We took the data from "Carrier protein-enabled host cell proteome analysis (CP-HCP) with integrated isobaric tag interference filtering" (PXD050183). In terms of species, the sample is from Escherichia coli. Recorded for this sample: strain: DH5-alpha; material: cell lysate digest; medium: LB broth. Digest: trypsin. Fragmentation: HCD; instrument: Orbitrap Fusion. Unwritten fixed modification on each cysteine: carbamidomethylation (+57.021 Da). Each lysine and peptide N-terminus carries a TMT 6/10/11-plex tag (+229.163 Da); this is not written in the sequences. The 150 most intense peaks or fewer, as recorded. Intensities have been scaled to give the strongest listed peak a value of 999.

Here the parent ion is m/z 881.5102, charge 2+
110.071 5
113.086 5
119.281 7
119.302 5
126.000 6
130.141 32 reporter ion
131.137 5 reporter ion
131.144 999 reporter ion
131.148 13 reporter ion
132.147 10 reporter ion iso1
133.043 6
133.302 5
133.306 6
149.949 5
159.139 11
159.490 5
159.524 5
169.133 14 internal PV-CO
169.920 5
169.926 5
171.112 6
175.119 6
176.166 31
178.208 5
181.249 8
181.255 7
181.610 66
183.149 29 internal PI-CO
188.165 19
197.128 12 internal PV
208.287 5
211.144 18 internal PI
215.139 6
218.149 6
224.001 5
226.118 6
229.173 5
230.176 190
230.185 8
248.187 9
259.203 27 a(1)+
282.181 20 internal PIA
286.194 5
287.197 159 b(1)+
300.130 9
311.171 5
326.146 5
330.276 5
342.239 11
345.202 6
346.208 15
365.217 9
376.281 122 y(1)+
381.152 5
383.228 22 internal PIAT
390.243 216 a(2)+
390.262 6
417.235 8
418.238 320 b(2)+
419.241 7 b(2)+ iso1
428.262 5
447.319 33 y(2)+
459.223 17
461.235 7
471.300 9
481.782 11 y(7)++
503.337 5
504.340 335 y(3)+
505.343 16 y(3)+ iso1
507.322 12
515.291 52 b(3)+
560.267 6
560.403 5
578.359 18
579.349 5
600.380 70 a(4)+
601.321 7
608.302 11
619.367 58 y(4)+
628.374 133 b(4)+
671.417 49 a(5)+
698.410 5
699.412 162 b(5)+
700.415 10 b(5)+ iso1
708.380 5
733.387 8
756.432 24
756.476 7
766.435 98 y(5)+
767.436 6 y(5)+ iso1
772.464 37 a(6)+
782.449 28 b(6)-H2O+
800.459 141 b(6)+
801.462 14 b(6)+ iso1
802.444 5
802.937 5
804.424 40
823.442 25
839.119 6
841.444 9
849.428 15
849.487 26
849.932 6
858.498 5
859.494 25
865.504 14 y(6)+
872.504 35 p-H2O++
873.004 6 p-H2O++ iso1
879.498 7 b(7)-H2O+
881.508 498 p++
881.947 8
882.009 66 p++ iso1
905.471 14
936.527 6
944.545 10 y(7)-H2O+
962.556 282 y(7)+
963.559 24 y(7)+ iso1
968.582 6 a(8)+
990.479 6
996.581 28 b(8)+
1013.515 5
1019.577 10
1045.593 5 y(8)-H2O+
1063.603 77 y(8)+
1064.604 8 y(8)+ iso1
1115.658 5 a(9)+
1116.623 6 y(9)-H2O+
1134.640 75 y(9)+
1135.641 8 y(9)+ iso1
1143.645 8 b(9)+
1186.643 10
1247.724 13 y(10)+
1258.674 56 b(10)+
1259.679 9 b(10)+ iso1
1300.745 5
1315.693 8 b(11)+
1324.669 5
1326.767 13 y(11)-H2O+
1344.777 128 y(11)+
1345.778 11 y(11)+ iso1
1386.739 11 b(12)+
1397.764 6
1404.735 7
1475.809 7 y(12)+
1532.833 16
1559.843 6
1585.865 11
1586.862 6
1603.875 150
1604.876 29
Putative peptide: GMPIATPVFDGAK (firm, 99%)
Elemental formula: C75[13C]8H134N16[15N]2O21S; Precursor error: +8.9 ppm; Share of listed intensity explained: 80%; Species: Escherichia coli; Order not fixed by the main ion series: none